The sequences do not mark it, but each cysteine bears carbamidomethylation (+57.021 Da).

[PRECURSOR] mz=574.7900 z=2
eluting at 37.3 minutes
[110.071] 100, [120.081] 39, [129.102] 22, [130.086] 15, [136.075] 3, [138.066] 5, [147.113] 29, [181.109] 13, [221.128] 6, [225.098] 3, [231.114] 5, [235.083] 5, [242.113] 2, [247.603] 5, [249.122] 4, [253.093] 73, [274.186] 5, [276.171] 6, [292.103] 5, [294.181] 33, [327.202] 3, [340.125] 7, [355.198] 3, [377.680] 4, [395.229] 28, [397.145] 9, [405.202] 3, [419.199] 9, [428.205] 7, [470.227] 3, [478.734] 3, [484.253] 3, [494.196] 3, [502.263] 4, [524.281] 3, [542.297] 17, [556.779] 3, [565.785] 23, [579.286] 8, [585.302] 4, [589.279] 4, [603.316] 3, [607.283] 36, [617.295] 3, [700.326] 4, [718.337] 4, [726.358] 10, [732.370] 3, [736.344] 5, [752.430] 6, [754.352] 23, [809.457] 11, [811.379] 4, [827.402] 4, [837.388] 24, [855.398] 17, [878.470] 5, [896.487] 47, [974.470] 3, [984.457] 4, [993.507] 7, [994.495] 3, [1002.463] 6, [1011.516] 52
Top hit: HDSGPLFTFK
Estimated confidence: 99%
Mods: none
Share of listed intensity explained: 90%
Backbone bonds with an ion: 9 of 9
Neutral mass: 1147.565 Da
Order not shown by the fragments: none
Labelled peaks:
[110.071] 100 = imm(H), [120.081] 39 = imm(F), [129.102] 22 = y1-H2O, [130.086] 15 = y1-NH3, [136.075] 3 = ?, [138.066] 5 = ?, [147.113] 29 = y1, [181.109] 13 = ?, [221.128] 6 = internal-FT-CO, [225.098] 3 = a2, [231.114] 5 = internal-FT-H2O, [235.083] 5 = b2-H2O, [242.113] 2 = internal-SGP, [247.603] 5 = b5(2+), [249.122] 4 = internal-FT, [253.093] 73 = b2, [274.186] 5 = ?, [276.171] 6 = y2-H2O, [292.103] 5 = ?, [294.181] 33 = y2, [327.202] 3 = ?, [340.125] 7 = b3, [355.198] 3 = internal-SGPL, [377.680] 4 = b7(2+), [395.229] 28 = y3, [397.145] 9 = b4, [405.202] 3 = ?, [419.199] 9 = b8-H2O(2+), [428.205] 7 = b8(2+), [470.227] 3 = ?, [478.734] 3 = ?, [484.253] 3 = ?, [494.196] 3 = b5, [502.263] 4 = ?, [524.281] 3 = ?, [542.297] 17 = y4, [556.779] 3 = ?, [565.785] 23 = precursor-H2O(2+), [579.286] 8 = a6, [585.302] 4 = ?, [589.279] 4 = ?, [603.316] 3 = ?, [607.283] 36 = b6, [617.295] 3 = ?, [700.326] 4 = ?, [718.337] 4 = ?, [726.358] 10 = a7, [732.370] 3 = ?, [736.344] 5 = b7-H2O, [752.430] 6 = y6, [754.352] 23 = b7, [809.457] 11 = y7, [811.379] 4 = ?, [827.402] 4 = a8, [837.388] 24 = b8-H2O, [855.398] 17 = b8, [878.470] 5 = y8-H2O, [896.487] 47 = y8, [974.470] 3 = a9, [984.457] 4 = b9-H2O, [993.507] 7 = y9-H2O, [994.495] 3 = y9-NH3, [1002.463] 6 = b9, [1011.516] 52 = y9

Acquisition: The sample: run type: standard. MS/MS fragmentation: HCD. Origin: chemical peptide synthesis.